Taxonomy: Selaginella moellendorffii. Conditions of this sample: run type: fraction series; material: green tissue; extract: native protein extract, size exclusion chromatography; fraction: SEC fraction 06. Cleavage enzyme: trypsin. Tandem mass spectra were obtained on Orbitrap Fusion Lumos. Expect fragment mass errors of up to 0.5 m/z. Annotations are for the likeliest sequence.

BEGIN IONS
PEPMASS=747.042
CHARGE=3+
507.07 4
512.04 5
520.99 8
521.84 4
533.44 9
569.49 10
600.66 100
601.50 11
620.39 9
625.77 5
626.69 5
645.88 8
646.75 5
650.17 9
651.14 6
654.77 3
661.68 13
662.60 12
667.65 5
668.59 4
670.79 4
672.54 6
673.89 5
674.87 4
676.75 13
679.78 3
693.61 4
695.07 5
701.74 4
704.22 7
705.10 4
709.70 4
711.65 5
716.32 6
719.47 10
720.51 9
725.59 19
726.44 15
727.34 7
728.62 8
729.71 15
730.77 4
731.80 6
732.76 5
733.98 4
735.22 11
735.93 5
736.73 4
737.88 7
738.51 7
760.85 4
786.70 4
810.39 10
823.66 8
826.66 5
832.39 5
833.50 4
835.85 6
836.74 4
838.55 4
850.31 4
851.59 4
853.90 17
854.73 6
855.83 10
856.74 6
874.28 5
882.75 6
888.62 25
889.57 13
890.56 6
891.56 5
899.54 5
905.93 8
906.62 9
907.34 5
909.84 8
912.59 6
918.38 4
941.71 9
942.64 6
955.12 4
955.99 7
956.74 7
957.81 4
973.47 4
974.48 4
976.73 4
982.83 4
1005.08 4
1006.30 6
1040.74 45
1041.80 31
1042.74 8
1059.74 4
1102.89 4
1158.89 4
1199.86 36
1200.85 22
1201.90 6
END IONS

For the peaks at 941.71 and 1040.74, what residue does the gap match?
Measured gap 99.03 versus residue mass 99.07: a match to valine (V).

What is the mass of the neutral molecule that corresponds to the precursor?
A neutral mass of 2238.104 Da follows from (m/z − 1.00728) × 3.

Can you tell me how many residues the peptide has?
It contains 19 residues.

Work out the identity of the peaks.
569.49 y4; 725.59 y6 +GV; 888.62 y7 +Y; 1199.86 y10 +PDV; 600.66 y10²⁺; 650.17 y11²⁺ +V; 941.71 b8; 1040.74 b9 +V; 676.75 b12²⁺ +PDV; 889.57 y7 M+1; 942.64 b8 M+1; 1041.80 b9 M+1; 1200.85 y10 M+1

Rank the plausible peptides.
GKYETSFQVPDVYGVFQFK
Confidence: 0.99
Competing matches: none

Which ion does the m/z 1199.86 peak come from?
The peak at m/z 1199.86 is assigned to y10, which represents the last 10 residues (PDVYGVFQFK), charge 1+.

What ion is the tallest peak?
Ion: y10²⁺. m/z: 600.66. Corresponds to the last 10 residues (PDVYGVFQFK), charge 2+.

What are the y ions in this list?
y4, y6, y7, y10 and y11.